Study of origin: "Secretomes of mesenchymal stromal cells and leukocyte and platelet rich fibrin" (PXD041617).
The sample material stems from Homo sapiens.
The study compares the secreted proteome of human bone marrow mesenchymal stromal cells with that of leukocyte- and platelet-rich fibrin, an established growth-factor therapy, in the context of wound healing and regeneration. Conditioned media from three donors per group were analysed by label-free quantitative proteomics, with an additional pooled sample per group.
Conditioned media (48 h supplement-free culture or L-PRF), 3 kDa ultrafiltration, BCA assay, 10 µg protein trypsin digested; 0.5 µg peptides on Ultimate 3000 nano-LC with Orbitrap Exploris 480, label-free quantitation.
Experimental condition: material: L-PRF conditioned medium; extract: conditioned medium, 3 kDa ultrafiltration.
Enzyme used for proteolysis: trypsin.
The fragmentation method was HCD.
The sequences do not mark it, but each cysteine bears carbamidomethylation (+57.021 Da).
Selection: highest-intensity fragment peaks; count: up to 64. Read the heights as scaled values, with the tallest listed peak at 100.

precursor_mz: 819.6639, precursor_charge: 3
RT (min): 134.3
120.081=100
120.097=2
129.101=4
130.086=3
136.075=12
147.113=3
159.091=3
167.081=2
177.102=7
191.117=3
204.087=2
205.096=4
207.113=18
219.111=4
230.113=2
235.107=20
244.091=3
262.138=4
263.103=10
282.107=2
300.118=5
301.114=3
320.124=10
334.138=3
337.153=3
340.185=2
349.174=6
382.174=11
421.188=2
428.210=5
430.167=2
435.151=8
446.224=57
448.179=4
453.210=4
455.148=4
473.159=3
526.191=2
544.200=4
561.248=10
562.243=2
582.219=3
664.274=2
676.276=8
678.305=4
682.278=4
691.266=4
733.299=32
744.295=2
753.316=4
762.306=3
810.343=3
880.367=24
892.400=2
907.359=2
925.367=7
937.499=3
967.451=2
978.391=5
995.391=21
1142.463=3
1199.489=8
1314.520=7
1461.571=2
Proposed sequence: AYFAGGDAGDAFDGFDFGDDPSDK
Confidence in the match: 0.99
Molecular formula: C109H141N25O41 | Intensity explained: 88% | Cleavages seen: 20 of 23 | From protein: Fibrinogen gamma chain (FGG, P02679) | Organism: Homo sapiens | Measured neutral mass: 2455.970 Da | Specificity: one end was not made by the enzyme | Stretches of unproven order: A1-Y2, G5-D7
Fragment ions:
imm. F	120.08
y1-H2O	129.10
y1-NH3	130.09
imm. Y	136.08
y1	147.11
GF-CO internal	177.10
FA-CO internal	191.12
GF internal	205.10
a2	207.11
FA internal	219.11
b2	235.11
GDA internal	244.09
y2	262.14
FD internal	263.10
DPS-H2O internal	282.11
DPS internal	300.12
AGGD internal	301.11
FDG internal	320.12
DAF internal	334.14
y3	349.17
b3	382.17
y4-H2O	428.21
DGFD internal	435.15
y4	446.22
b4	453.21
y5	561.25
b7-H2O	664.27
y6	676.28
b7	682.28
y7	733.30
b8	753.32
b9	810.34
y8	880.37
b10-H2O	907.36
b10	925.37
b11-H2O	978.39
y9	995.39
y10	1142.46
y11	1199.49
y12	1314.52
y13	1461.57